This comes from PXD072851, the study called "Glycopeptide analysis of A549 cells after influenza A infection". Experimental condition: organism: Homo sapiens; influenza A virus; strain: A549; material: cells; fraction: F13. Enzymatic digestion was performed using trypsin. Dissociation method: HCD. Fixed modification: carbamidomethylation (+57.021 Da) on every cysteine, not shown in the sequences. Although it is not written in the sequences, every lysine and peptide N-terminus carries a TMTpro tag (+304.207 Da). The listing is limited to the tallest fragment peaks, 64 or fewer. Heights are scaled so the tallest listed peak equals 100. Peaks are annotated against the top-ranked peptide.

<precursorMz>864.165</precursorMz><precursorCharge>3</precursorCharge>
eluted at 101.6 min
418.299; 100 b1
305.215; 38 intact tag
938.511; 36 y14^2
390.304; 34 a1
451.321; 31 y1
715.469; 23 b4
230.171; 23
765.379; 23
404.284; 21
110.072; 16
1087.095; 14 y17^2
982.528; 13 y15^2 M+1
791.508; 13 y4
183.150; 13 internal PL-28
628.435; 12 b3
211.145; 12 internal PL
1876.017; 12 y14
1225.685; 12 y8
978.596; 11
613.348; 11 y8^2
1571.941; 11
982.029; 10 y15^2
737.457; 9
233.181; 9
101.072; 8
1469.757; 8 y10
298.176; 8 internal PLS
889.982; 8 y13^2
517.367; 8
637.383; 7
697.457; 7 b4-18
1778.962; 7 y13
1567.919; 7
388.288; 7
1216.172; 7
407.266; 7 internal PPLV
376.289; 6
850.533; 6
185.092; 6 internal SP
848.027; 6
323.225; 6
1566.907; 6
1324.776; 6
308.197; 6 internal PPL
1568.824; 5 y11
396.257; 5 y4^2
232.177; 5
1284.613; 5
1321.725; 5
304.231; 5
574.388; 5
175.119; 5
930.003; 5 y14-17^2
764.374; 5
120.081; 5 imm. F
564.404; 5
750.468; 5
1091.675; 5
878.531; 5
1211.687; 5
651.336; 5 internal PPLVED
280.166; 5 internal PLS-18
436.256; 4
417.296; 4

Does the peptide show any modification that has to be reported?
No, there is none to report.

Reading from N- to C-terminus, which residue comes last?
K, lysine.

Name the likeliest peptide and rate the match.
LPLSPPLVEDSAFEPSRK (99%)

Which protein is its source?
Molybdopterin synthase catalytic subunit (MOCS2, O96007, Homo sapiens), residues 17 to 34.

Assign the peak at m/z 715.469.
The m/z 715.469 peak is b4, meaning the first 4 residues (LPLS), charge 1+.